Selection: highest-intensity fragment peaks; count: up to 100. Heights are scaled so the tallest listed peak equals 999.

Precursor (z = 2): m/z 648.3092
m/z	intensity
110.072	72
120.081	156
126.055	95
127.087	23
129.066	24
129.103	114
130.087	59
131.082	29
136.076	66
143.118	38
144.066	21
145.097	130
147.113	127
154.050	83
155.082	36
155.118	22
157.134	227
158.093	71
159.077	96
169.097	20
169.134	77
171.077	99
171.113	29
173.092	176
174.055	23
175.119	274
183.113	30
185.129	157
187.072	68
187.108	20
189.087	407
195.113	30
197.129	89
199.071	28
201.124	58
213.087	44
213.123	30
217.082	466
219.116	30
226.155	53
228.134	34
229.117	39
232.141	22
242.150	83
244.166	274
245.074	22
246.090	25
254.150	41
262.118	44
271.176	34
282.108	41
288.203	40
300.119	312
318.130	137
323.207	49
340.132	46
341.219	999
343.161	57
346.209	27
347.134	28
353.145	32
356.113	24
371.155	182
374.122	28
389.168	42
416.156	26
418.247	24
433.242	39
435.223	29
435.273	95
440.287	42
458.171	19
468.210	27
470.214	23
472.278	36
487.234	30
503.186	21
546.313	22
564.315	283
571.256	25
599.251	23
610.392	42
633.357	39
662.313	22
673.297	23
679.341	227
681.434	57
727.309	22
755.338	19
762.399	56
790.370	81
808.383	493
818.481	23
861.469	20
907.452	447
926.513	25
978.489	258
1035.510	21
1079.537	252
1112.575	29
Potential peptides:
- SETAVEDEFIR - high
Elemental formula: C55H86N14O22 | Monoisotopic mass: 1294.6041 Da | Precursor error: -0.2 ppm | Share of listed intensity explained: 52% | Backbone bonds with an ion: 9 of 10 | Measured neutral mass: 1294.604 Da | Stretches of unproven order: S1-E2
Assignments:
* 120.081 = immonium F
* 143.118 = AV-CO internal
* 145.097 = TA-CO internal
* 155.082 = TA-H2O internal
* 158.093 = y1-NH3
* 171.113 = AV internal
* 173.092 = TA internal
* 175.119 = y1
* 189.087 = a2
* 199.071 = b2-H2O
* 201.124 = VE-CO internal
* 217.082 = b2
* 229.117 = VE internal
* 271.176 = y2-NH3
* 288.203 = y2
* 300.119 = b3-H2O
* 318.130 = b3
* 371.155 = b4-H2O
* 374.122 = EDE internal
* 389.168 = b4
* 418.247 = y3-NH3
* 435.273 = y3
* 564.315 = y4
* 662.313 = y5-NH3
* 679.341 = y5
* 790.370 = y6-H2O
* 808.383 = y6
* 907.452 = y7
* 978.489 = y8
* 1079.537 = y9

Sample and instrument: Species listed for the study: Spodoptera frugiperda and Trichoplusia ni. Sample details: strain: Sf21; material: cells; extract: tryptic peptides, high pH reversed-phase prefractionated; method: MaxQuant Andromeda peak list, HCD FTMS. Enzyme used for proteolysis: trypsin. Peaks come from MaxQuant's processed lists, in which most multiply charged fragments are given as 1+.